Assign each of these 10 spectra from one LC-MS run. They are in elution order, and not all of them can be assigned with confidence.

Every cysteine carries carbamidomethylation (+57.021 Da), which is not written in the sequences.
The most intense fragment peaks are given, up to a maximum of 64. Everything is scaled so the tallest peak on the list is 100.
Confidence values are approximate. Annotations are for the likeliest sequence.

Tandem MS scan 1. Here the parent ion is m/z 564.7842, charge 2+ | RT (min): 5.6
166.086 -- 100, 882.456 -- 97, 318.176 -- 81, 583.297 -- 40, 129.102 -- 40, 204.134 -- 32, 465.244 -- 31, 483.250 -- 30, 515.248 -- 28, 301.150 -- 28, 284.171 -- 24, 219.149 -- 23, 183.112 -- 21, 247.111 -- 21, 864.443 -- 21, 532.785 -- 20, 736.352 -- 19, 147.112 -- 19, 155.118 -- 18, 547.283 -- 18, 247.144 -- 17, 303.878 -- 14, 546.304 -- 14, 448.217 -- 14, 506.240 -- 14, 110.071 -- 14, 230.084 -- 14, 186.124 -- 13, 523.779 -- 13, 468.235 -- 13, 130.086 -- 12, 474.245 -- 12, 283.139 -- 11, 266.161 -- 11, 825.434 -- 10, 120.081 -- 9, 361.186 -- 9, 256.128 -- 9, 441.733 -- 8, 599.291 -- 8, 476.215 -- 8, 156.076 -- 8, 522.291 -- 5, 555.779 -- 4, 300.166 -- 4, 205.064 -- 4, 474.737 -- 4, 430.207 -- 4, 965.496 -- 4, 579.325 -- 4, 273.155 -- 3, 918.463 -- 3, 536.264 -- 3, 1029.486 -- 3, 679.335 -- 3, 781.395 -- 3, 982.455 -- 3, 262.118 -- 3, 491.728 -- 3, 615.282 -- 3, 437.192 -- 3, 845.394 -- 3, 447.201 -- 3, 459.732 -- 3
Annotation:
ion	m/z
y1 +K	147.112
y2 +H	284.171
y4 +PW[+15.9949]	583.297
y7 +GGK	825.434
y8 +G	882.456
y8^2	441.733
y9 +M[+15.9949]	1029.486
y9^2	515.248
b2 +VM[+15.9949]	247.111
b8	845.394
b9 +H	982.455
b9^2	491.728
y1-18	129.102
y1-17	130.086
y2-18	266.161
y3-18	468.235
y9-64	965.496
y9-64^2	483.250
b2-64	183.112
b7-64	579.325
b8-64	781.395
precursor-64^2	532.785
precursor-18^2	555.779
internal GGGK	300.166
internal PW[+15.9949]H	437.192
imm(H)	110.071
Candidates:
1. VM[+15.9949]GGGKPW[+15.9949]HK (confidence 65%)
2. VM[+15.9949]GGGKP[+15.9949]WHK (confidence 10%)
The site of the modification is ambiguous.
Neutral mass: 1127.554 Da

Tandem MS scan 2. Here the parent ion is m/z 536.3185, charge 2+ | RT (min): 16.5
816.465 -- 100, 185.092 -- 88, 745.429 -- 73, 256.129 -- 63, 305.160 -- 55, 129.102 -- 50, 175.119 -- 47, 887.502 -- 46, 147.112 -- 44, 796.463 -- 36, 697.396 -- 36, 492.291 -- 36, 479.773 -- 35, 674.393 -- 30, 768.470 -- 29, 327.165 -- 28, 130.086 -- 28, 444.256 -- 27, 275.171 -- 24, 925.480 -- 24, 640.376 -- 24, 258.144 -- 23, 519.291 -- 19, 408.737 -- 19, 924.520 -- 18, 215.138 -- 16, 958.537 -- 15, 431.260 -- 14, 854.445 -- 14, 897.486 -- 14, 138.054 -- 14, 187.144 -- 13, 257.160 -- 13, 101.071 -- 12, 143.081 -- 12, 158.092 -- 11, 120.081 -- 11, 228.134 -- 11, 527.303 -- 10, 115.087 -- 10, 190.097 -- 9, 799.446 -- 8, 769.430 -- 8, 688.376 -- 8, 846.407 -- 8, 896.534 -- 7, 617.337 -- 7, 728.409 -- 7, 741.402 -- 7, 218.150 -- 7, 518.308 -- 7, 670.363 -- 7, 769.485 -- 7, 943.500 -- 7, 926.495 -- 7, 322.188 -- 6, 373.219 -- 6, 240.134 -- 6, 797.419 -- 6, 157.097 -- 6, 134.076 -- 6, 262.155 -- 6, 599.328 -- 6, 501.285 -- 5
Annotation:
ion	m/z
y1 +K	147.112
y2 +Q	275.171
y4 +GV	431.260
b6	640.376
b7 +G	697.396
b8 +V	796.463
b9 +Q	924.520
y1-18	129.102
y1-17	130.086
y2-18	257.160
y2-17	258.144
a8	768.470
a9	896.534
precursor-17^2	527.303
imm(Q)	101.071
Candidates:
1. LRALADGVQK isolated at M+1 (confidence 99%)
Modified residues: none; Formula: C46H83N15O14; Explained intensity: 27%; Source protein: Apolipoprotein L1 (APOL1, O14791); Position in protein: 158-167; Taxon: Homo sapiens; Neutral mass: 1070.622 Da (M+1 peak)

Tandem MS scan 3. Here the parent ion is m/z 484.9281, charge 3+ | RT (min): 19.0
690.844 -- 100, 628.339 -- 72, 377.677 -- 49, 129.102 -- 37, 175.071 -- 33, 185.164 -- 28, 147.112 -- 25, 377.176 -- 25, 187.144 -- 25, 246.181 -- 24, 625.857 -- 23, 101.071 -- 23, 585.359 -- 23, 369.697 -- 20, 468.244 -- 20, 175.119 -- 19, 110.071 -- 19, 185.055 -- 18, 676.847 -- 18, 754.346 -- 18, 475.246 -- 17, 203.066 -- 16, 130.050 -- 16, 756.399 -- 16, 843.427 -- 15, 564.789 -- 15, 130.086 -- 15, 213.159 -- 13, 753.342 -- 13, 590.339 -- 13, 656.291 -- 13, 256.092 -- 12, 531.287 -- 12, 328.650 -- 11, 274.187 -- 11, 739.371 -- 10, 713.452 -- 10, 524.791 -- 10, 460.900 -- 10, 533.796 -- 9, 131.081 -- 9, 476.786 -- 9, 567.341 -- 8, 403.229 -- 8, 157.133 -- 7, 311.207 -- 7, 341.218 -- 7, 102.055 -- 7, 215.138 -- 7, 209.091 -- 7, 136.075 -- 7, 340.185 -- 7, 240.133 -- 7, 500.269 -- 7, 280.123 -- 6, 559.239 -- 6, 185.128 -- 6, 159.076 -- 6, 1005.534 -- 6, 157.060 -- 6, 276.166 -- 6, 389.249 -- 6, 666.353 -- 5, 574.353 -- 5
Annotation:
ion	m/z
y1 +K	147.112
y2 +V	246.181
y5 +PIE	585.359
y6 +K	713.452
y9^2 +S[+27.9949]TH	533.796
y10^2 +L	590.339
y11^2 +A	625.857
b2 +DS	203.066
y1-18	129.102
y1-17	130.086
y9-18^2	524.791
b2-18	185.055
b3-18	256.092
a2	175.071
internal PIE	340.185
imm(E)	102.055
imm(H)	110.071
Candidates:
1. DSALS[+27.9949]THKPIEVK (confidence 55%)
2. DSALST[+27.9949]HKPIEVK (confidence 35%)
The site of the modification is ambiguous.
Neutral mass: 1451.762 Da

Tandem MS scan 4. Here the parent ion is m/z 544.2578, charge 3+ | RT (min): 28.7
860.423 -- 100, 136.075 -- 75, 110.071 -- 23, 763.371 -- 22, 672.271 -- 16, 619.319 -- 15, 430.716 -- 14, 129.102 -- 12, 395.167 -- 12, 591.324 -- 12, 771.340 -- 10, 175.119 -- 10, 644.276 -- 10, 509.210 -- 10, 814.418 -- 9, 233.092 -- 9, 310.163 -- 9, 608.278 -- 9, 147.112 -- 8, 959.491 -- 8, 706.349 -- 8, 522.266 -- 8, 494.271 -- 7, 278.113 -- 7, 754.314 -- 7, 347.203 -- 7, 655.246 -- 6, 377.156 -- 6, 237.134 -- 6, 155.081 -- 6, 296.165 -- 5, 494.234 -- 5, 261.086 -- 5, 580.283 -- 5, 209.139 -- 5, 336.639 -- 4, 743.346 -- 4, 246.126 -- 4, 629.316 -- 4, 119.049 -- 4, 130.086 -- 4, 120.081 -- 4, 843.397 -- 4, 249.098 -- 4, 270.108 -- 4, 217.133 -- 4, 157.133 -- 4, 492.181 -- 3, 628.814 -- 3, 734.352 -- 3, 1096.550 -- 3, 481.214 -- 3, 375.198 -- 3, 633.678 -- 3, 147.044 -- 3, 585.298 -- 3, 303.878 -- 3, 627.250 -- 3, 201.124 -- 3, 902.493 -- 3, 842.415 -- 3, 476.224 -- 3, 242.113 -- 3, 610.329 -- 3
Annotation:
ion	m/z
y1 +R	175.119
y3 +T[+27.9949]A	375.198
y4 +F	522.266
y5 +P	619.319
y5^2	310.163
y6 +S	706.349
y7 +G	763.371
y8 +P	860.423
y8^2	430.716
y9 +V	959.491
y10 +H	1096.550
y13^2 +NEQ	734.352
b2 +YN	278.113
b5 +EQH	672.271
b5^2	336.639
b6 +V	771.340
y8-18	842.415
y8-17	843.397
b2-17	261.086
b5-17	655.246
b6-17	754.314
a5	644.276
a6	743.346
internal PG	155.081
internal HV-28	209.139
internal HV	237.134
internal PGS	242.113
internal EQH-18	377.156
internal EQH	395.167
internal EQHV	494.234
internal NEQH	509.210
imm(H)	110.071
imm(F)	120.081
imm(Y)	136.075
Candidates:
1. YNEQHVPGSPFT[+27.9949]AR (confidence 50%)
2. YNEQHVPGS[+27.9949]PFTAR (confidence 35%)
The site of the modification is ambiguous.
Source protein: Filamin-A (FLNA, P21333); Position in protein: 1938-1951; Taxon: Homo sapiens; Neutral mass: 1629.752 Da

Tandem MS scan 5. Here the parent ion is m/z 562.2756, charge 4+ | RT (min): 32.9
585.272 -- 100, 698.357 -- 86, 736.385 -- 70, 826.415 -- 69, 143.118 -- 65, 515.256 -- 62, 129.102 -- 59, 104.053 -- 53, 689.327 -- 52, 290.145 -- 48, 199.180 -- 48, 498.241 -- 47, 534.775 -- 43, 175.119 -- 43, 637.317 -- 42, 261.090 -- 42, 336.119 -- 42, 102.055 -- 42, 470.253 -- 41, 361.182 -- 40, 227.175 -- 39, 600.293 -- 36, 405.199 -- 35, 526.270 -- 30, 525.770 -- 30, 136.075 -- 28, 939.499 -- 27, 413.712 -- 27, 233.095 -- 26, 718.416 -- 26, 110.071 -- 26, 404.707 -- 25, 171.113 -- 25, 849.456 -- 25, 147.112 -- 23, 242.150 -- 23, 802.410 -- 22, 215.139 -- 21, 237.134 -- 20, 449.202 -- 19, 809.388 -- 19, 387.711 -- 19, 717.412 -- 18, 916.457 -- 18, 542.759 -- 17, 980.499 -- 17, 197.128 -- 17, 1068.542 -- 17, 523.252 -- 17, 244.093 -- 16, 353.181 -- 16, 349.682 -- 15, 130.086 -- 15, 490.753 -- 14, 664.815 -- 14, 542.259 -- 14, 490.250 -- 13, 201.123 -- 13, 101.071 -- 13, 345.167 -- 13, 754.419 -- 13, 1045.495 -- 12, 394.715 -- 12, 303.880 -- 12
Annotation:
ion	m/z
y1 +R	175.119
b2^2 +KK	129.102
b3^3 +M	130.086
b6 +EGD	689.327
b6^2	345.167
b7 +L	802.410
b8 +N	916.457
b9 +E	1045.495
b9^2	523.252
imm(Q)	101.071
imm(E)	102.055
imm(M)	104.053
imm(H)	110.071
Candidates:
1. KKMEGDLNEM[+15.9949]EIQLGHSNR isolated at M+1 (confidence 35%)
Neutral mass: 2245.073 Da (M+1 peak)

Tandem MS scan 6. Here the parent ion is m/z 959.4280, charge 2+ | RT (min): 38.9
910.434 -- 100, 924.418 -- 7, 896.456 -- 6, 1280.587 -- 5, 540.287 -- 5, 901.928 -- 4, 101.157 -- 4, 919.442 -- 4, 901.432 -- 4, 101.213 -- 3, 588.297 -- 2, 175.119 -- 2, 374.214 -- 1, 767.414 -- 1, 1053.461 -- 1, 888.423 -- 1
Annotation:
ion	m/z
y1 +R	175.119
y3 +AQ	374.214
b8	924.418
b9 +E	1053.461
b11 +LN	1280.587
y5-98	540.287
y7-98	767.414
y8-98	896.456
precursor-98^2	910.434
Candidates:
1. AFTGREFDELNPS[+79.9663]AQR (confidence 90%)
Modified residues: phosphorylation on S13; Formula: C79H121N24O30P; Precursor error: -0.2 ppm; Explained intensity: 85%; Source protein: Sarcoplasmic/endoplasmic reticulum calcium ATPase 2 (ATP2A2, P16615); Position in protein: 651-666; Taxon: Homo sapiens; Neutral mass: 1916.841 Da

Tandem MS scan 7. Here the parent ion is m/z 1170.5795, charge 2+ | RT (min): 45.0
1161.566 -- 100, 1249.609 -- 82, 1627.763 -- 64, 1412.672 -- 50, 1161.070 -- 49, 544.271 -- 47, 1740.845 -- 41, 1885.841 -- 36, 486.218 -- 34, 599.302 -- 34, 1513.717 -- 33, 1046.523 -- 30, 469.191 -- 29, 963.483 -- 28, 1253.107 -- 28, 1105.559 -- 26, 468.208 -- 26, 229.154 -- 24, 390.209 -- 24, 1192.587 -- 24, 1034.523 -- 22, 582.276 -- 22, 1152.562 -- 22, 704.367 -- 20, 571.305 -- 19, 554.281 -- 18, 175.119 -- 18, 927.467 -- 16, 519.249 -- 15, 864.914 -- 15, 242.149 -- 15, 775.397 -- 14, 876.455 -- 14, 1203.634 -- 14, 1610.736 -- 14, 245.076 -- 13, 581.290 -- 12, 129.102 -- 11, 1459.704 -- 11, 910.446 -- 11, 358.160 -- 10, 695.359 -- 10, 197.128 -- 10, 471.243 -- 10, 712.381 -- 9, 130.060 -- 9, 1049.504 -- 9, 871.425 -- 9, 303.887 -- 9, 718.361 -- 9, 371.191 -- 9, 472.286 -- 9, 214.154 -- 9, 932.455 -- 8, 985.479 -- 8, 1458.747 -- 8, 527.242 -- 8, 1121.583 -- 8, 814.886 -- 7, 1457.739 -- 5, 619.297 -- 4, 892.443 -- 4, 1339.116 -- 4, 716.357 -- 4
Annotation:
ion	m/z
y1 +R	175.119
y4 +GSA	390.209
y5 +E	519.249
y7 +GK	704.367
y8 +A	775.397
y9 +T	876.455
y10 +S	963.483
y11 +A	1034.523
y12 +A	1105.559
y13 +S	1192.587
y14 +G	1249.609
y15 +Y	1412.672
y16 +T	1513.717
y17 +N	1627.763
y18 +I	1740.845
y21^2 +EDI	1049.504
b2 +QL	242.149
b3 +E	371.191
b4 +D	486.218
b5 +I	599.302
b6 +I	712.381
b8 +NT	927.467
y12-18^2	544.271
y17-17	1610.736
b4-18	468.208
b4-17	469.191
b5-18	581.290
b5-17	582.276
b6-17	695.359
b8-17	910.446
a2	214.154
a5	571.305
precursor-18^2	1161.070
precursor-17^2	1161.566
internal ED	245.076
internal LED	358.160
internal LEDI	471.243
Candidates:
1. QLEDIINTYGSAASTAGKEGSAR isolated at M+1 (confidence 99%)
Modified residues: none; Formula: C97H159N29O38; Explained intensity: 75%; Source protein: Beta-taxilin (TXLNB, Q8N3L3); Position in protein: 62-84; Taxon: Homo sapiens; Neutral mass: 2339.144 Da (M+1 peak)

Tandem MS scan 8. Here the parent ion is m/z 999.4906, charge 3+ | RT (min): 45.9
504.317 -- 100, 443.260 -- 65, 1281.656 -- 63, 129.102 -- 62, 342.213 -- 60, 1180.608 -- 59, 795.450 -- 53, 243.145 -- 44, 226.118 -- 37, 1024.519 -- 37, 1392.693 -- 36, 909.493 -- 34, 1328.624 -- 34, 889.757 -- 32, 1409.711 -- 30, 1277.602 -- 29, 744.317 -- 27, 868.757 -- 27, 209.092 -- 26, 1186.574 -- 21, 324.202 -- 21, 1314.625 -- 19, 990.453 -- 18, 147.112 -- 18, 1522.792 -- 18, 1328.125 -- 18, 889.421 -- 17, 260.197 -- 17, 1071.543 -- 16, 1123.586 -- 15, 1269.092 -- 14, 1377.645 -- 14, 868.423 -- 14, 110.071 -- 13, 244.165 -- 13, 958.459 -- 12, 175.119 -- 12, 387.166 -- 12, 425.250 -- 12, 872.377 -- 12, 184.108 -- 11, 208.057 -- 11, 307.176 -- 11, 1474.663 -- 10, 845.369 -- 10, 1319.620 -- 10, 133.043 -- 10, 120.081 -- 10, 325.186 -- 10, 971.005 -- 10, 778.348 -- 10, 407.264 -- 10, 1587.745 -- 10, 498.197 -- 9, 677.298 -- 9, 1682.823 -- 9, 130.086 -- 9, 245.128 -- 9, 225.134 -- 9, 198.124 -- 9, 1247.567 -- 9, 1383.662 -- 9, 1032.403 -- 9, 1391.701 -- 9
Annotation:
ion	m/z
y1 +K	147.112
y2 +I	260.197
y3 +F	407.264
y4 +P	504.317
y7 +PGH	795.450
y8 +N	909.493
y9 +D	1024.519
y10 +V	1123.586
y11 +G	1180.608
y12 +T	1281.656
y13 +Q	1409.711
y14 +I	1522.792
y15 +C	1682.823
y23^2	1277.602
y24^2 +T	1328.125
b2 +NK	243.145
b3 +V	342.213
b4 +T	443.260
b9	958.459
b10 +L	1071.543
b11 +D	1186.574
b12 +Q	1314.625
b13 +C	1474.663
b14 +I	1587.745
y1-18	129.102
y1-17	130.086
y13-18	1391.701
y13-17	1392.693
y23-17^2	1269.092
y24-17^2	1319.620
b2-18	225.134
b2-17	226.118
b3-18	324.202
b3-17	325.186
b4-18	425.250
internal PF	245.128
imm(H)	110.071
imm(F)	120.081
imm(C(cam))	133.043
y24^2+i	1328.624
Candidates:
1. NKVTPN[-17.0265]GYTLDQCIQTGVDNPGHPFIK (confidence 70%)
Neutral mass: 2995.450 Da

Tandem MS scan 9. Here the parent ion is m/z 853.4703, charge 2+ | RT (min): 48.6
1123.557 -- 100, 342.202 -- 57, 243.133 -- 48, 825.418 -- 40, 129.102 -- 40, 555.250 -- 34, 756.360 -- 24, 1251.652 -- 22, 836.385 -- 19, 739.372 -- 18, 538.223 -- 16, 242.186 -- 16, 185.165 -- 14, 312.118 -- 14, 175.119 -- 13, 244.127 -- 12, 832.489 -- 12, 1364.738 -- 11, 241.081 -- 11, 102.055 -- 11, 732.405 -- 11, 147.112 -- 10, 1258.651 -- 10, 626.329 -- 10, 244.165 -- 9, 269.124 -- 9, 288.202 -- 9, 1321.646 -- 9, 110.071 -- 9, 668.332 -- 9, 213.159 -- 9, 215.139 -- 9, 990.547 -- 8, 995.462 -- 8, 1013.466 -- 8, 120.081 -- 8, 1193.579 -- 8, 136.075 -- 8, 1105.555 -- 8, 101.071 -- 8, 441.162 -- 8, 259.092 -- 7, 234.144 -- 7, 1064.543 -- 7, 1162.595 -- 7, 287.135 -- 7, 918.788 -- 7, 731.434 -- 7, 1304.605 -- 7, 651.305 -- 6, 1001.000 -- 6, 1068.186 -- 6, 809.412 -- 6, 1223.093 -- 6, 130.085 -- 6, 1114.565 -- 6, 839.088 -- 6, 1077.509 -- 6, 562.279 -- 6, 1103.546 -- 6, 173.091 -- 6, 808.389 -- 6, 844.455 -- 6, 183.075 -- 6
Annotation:
ion	m/z
y1 +K	147.112
y2 +S	234.144
y11	1123.557
y11^2	562.279
y12 +K	1251.652
y12^2	626.329
y13 +I	1364.738
y14^2 +V	732.405
b2 +IE	243.133
b3 +V	342.202
b12	1258.651
y1-18	129.102
y1-17	130.085
y11-18	1105.555
a2	215.139
precursor-18^2	844.455
imm(E)	102.055
Candidates:
1. IEVIKPGDLGVDLTSK + a sodium ion in place of a proton (+21.982 Da) (site open) (confidence 90%)
Source protein: Electron transfer flavoprotein subunit beta (ETFB, P38117); Position in protein: 206-221; Taxon: Homo sapiens; Neutral mass: 1704.926 Da

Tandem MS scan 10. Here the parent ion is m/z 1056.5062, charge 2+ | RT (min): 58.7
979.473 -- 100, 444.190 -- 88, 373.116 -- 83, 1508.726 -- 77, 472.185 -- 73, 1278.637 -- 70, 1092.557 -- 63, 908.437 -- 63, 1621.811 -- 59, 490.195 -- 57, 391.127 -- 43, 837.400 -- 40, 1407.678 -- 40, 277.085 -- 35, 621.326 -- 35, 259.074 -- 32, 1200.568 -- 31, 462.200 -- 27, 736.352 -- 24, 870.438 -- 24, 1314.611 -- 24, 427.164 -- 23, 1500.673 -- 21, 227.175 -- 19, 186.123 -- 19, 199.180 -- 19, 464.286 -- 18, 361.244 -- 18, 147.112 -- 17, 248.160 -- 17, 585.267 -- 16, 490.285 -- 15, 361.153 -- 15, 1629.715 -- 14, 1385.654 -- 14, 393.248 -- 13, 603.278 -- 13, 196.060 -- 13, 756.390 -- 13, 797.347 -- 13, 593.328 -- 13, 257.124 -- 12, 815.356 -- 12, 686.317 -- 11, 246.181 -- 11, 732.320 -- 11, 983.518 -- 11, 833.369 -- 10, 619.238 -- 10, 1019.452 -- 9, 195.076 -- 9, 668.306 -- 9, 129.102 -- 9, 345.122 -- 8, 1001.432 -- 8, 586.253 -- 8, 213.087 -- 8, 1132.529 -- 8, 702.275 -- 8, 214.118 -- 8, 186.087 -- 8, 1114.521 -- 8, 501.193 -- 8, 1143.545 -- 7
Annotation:
ion	m/z
y1 +K	147.112
y2 +T	248.160
y3 +L	361.244
y4 +E	490.285
y5 +M	621.326
y6 +D	736.352
y7 +T	837.400
y8 +A	908.437
y9 +A	979.473
y10 +L	1092.557
y11 +W	1278.637
y12 +E	1407.678
y13 +T	1508.726
y14 +L	1621.811
b2 +EM[+15.9949]	277.085
b3 +N	391.127
b4 +V	490.195
b5 +L	603.278
b7 +TE	833.369
b8 +W	1019.452
b9 +L	1132.529
y1-18	129.102
b2-64	213.087
b2-18	259.074
b3-18	373.116
b4-18	472.185
b5-18	585.267
b5-17	586.253
b6-18	686.317
b7-18	815.356
b8-18	1001.432
b9-18	1114.521
a4	462.200
internal NV-28	186.123
internal NV	214.118
internal M[+15.9949]NV	361.153
Candidates:
1. EM[+15.9949]NVLTEWLAATDMELTK isolated at M+1 (confidence 99%)
Modified residues: oxidation on M2; Formula: C91H147N21O32S2; Explained intensity: 71%; Source protein: Dystrophin (DMD, P11532); Position in protein: 1579-1596; Taxon: Homo sapiens; Neutral mass: 2110.998 Da (M+1 peak)

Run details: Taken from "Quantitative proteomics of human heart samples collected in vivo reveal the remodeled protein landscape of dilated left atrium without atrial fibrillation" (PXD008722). Derived from Homo sapiens. Conditions of this sample: material: right atrium biopsy; clinical group: mitral valve regurgitation; fraction: 12. Proteins were subjected to digestion with trypsin. Precursors were fragmented using HCD; instrument: Q Exactive.